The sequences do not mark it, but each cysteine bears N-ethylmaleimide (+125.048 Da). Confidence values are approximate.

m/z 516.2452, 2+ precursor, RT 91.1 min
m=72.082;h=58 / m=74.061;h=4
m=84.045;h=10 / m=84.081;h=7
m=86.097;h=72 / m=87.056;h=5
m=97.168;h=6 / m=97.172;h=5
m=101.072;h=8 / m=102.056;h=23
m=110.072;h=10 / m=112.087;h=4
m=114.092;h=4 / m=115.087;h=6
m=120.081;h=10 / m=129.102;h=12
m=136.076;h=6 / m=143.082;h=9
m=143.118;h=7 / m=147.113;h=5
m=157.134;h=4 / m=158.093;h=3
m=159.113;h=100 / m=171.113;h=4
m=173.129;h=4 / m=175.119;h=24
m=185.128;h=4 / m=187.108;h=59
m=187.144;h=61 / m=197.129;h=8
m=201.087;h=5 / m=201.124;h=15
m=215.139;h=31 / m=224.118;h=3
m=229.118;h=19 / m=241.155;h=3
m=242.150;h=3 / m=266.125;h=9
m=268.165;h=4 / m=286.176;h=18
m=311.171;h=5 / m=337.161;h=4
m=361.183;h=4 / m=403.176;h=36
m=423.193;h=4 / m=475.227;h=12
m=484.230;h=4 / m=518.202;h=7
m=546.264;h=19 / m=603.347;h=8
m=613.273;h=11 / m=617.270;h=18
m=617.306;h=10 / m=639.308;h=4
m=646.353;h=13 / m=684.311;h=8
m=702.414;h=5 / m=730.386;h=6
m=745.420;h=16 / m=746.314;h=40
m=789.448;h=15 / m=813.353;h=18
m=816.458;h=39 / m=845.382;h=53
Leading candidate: SVVEVDCR
P(correct): 99%
Could also be: -
Modifications: only the fixed ones
Molecular formula: C42H70N12O16S
Matched intensity: 49%
Bond coverage: 6 of 7
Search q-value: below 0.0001
Peak annotations:
* 175.119 = y(1)
* 403.176 = y(2)
* 518.202 = y(3)
* 617.270 = y(4)
* 746.314 = y(5)
* 845.382 = y(6)
* 423.193 = y(6)(2+)
* 187.108 = b(2)
* 286.176 = b(3)
* 158.093 = y(1)-NH3
* 268.165 = b(3)-H2O
* 159.113 = a(2)
* 201.124 = int VE-CO
* 229.118 = int VE
* 72.082 = Imm-V
* 84.045 = Imm-E-H2O
* 102.056 = Imm-E
* 112.087 = Imm-R-NH3
Probable co-eluting peptide: HQAFEAELAANADR, 3+, precursor 514.92. Ions: b(2) 266.125, b(3) 337.161, y(3) 361.183, y(4) 475.227, b(4) 484.230, y(5) 546.264, b(5) 613.273, b(6) 684.311, y(7) 730.386, b(7) 813.353

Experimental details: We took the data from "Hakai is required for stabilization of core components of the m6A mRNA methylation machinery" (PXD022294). Sample species: Drosophila melanogaster. Conditions of this sample: strain: S2R+; material: cells; genotype: control knockdown (lacZ dsRNA). Digest: trypsin. Which instrument and fragmentation? Q Exactive Plus and HCD.